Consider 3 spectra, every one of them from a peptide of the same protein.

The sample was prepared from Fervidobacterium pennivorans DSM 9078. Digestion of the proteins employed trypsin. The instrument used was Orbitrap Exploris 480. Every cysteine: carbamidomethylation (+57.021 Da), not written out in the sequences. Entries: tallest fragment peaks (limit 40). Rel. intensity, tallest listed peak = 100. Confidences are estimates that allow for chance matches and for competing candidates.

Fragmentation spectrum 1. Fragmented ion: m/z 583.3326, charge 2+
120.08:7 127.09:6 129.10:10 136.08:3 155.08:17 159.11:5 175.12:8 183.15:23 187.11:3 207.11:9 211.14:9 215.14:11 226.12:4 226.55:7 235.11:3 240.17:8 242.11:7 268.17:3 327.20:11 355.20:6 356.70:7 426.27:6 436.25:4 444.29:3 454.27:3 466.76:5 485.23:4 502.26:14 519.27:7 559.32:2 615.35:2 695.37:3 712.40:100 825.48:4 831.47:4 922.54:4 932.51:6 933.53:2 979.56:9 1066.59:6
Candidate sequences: {"VSGPIPLPTER": "99%"}
Fragment ions: 712.40 = y6, 183.15 = int PI-CO, 155.08 = int GP, 502.26 = y4, 211.14 = int PI, 979.56 = y9, 175.12 = y1, 356.70 = y6(2+), 242.11 = int SGP, 127.09 = int GP-CO, 355.20 = int SGPI, 426.27 = a5, 1066.59 = y10, 159.11 = a2, 922.54 = y8, 825.48 = y7, 436.25 = b5-H2O, 226.12 = b3-H2O, 485.23 = y4-NH3, 268.17 = int GPI, 695.37 = y6-NH3, 454.27 = b5, 187.11 = b2, 615.35 = y5

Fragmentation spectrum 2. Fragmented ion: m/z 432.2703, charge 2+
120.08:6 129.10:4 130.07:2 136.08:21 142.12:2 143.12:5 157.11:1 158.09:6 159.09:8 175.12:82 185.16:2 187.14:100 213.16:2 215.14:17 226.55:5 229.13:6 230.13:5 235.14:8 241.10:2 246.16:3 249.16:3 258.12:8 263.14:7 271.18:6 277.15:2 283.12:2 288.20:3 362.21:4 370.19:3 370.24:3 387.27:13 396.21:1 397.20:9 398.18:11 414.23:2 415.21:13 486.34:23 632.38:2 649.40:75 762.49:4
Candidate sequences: {"TLYVVLR": "99%"}
Fragment ions: 187.14 = a2, 175.12 = y1, 649.40 = y5, 486.34 = y4, 136.08 = Y immonium, 215.14 = b2, 387.27 = y3, 235.14 = int YV-CO, 263.14 = int YV, 271.18 = y2-NH3, 158.09 = y1-NH3, 762.49 = y6, 362.21 = int YVV, 370.24 = y3-NH3, 288.20 = y2, 249.16 = int LY-CO, 213.16 = int VL, 632.38 = y5-NH3, 185.16 = int VL-CO, 277.15 = int LY, 157.11 = y1-H2O

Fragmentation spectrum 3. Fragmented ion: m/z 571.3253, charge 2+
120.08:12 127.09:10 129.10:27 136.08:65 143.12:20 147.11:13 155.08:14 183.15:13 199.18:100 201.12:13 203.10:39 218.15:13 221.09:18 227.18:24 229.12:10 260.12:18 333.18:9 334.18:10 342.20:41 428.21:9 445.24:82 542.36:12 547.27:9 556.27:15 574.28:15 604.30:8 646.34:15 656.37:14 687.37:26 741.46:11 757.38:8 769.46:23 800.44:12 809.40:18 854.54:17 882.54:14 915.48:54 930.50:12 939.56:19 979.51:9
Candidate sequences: {"LIDIIEPNSK": "99%"}
Fragment ions: 199.18 = a2, 445.24 = y4, 915.48 = y8, 342.20 = b3, 129.10 = y1-H2O, 687.37 = y6, 227.18 = b2, 556.27 = y5-H2O, 574.28 = y5, 201.12 = int ID-CO, 147.11 = y1, 800.44 = y7, 229.12 = int ID, 428.21 = y4-NH3
Likely also present: YGLYVDVDAK (2+, m/z 571.79): 218.15 = y2, 221.09 = b2, 333.18 = y3, 334.18 = b3, 547.27 = y5, 646.34 = y6, 809.40 = y7, 979.51 = y9

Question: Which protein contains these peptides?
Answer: Small ribosomal subunit protein uS10 (rpsJ, H9UD98).

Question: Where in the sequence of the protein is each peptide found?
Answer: VSGPIPLPTER (36-46), TLYVVLR (47-53), LIDIIEPNSK (73-82).

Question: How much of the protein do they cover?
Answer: 28/102 residues (27%).